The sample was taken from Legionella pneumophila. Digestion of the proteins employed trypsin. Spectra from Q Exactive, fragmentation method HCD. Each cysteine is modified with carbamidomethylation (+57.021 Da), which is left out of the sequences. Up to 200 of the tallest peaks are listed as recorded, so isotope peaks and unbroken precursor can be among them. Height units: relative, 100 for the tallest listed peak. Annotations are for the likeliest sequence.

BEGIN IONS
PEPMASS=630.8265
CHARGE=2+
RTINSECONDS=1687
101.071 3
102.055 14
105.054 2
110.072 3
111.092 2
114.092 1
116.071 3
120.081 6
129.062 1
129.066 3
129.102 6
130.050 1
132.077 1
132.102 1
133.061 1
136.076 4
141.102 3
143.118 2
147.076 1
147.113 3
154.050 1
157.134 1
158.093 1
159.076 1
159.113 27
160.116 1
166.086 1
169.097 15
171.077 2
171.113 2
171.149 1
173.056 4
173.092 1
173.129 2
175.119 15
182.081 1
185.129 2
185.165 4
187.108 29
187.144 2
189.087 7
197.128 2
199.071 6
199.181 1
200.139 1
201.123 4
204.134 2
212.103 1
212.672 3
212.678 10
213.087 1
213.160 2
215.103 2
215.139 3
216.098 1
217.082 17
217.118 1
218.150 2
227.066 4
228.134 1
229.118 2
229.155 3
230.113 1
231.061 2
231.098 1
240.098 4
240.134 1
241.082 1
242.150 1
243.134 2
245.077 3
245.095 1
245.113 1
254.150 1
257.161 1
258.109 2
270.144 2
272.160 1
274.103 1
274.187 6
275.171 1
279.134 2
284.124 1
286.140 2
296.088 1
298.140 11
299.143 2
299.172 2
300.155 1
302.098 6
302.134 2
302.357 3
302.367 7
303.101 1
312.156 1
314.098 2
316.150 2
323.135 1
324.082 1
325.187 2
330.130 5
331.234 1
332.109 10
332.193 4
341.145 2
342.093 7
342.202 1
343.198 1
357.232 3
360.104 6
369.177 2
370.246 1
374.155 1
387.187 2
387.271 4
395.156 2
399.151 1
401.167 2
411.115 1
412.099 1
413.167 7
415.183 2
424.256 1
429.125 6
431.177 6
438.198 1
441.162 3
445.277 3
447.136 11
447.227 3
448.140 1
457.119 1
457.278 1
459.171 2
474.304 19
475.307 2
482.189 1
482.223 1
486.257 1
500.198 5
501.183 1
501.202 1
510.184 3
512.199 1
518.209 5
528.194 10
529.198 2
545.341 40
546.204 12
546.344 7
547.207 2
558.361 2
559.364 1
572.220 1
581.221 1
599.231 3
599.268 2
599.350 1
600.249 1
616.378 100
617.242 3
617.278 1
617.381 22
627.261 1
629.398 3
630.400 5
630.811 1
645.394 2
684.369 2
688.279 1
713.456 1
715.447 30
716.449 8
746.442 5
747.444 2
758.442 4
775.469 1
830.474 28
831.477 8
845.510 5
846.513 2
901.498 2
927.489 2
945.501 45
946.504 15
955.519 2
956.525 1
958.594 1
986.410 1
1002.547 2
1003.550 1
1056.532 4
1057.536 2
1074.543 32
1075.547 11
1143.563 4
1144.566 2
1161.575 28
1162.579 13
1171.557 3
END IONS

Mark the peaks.
175.119 = y1 +R, 274.187 = y2 +V, 387.271 = y3 +L, 474.304 = y4 +S, 545.341 = y5 +A, 616.378 = y6 +A, 715.447 = y7 +V, 830.474 = y8 +D, 945.501 = y9 +D, 1074.543 = y10 +E, 1161.575 = y11 +S, 187.108 = b2 +VS, 316.150 = b3 +E, 431.177 = b4 +D, 546.204 = b5 +D, 158.093 = y1-NH3, 257.161 = y2-NH3, 370.246 = y3-NH3, 457.278 = y4-NH3, 599.350 = y6-NH3, 927.489 = y9-H2O, 1056.532 = y10-H2O, 1143.563 = y11-H2O, 169.097 = b2-H2O, 298.140 = b3-H2O, 413.167 = b4-H2O, 528.194 = b5-H2O, 627.261 = b6-H2O, 159.113 = a2, 518.209 = a5, 143.118 = int(VA-CO), 159.076 = int(AS), 171.113 = int(VA), 173.129 = int(SL-CO), 185.165 = int(LV-CO), 189.087 = int(SE-CO), 199.071 = int(SE-H2O), 201.123 = int(SL), 212.103 = int(AAS-H2O), 213.160 = int(LV), 215.103 = int(DV), 217.082 = int(SE), 227.066 = int(ED-H2O), 230.113 = int(AAS), 231.061 = int(DD), 242.150 = int(VAA), 245.077 = int(ED), 254.150 = int(ASL-H2O), 272.160 = int(ASL), 286.140 = int(DVA), 314.098 = int(SED-H2O), 330.130 = int(DDV), 332.109 = int(SED), 342.093 = int(EDD-H2O), 343.198 = int(AASL), 360.104 = int(EDD), 401.167 = int(DDVA), 447.136 = int(SEDD), 459.171 = int(EDDV), 102.055 = imm(E), 160.116 = a2 M+1, 299.143 = b3-H2O M+1, 448.140 = int(SEDD) M+1, 475.307 = y4 M+1, 529.198 = b5-H2O M+1, 546.344 = y5 M+1, 547.207 = b5 M+1, 617.381 = y6 M+1, 716.449 = y7 M+1, 831.477 = y8 M+1, 946.504 = y9 M+1, 1057.536 = y10-H2O M+1, 1075.547 = y10 M+1, 1144.566 = y11-H2O M+1, 1162.579 = y11 M+1

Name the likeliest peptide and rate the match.
VSEDDVAASLVR, firm